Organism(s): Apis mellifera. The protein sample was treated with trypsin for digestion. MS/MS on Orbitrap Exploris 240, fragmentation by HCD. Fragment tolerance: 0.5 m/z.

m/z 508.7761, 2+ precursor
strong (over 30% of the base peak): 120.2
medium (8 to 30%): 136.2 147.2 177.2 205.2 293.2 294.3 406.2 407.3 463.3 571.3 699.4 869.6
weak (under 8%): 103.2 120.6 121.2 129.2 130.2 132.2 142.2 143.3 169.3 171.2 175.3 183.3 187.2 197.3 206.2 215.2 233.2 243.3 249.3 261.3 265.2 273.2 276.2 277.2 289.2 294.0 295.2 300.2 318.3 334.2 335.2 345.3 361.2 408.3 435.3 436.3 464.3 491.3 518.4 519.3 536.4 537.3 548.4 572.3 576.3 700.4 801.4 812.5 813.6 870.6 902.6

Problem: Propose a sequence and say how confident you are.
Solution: FGLYEIFK [confident]

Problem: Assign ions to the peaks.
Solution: 129.2: y1-H2O | 136.2: imm(Y) | 147.2: y1 | 177.2: a2 | 187.2: b2-H2O | 205.2: b2 | 276.2: y2-H2O | 277.2: y2-NH3 | 294.3: y2 | 318.3: b3 | 407.3: y3 | 408.3: y3 isotope | 463.3: b4-H2O | 464.3: b4-H2O isotope | 518.4: y4-H2O | 536.4: y4 | 537.3: y4 isotope | 699.4: y5 | 700.4: y5 isotope | 812.5: y6 | 813.6: y6 isotope | 869.6: y7

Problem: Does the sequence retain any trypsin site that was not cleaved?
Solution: Zero.

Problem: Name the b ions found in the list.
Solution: b2 and b3.

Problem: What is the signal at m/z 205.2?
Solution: The ion observed at m/z 205.2 is b2. It represents the first 2 residues (FG), charge 1+.

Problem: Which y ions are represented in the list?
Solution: y1, y2, y3, y4, y5, y6 and y7.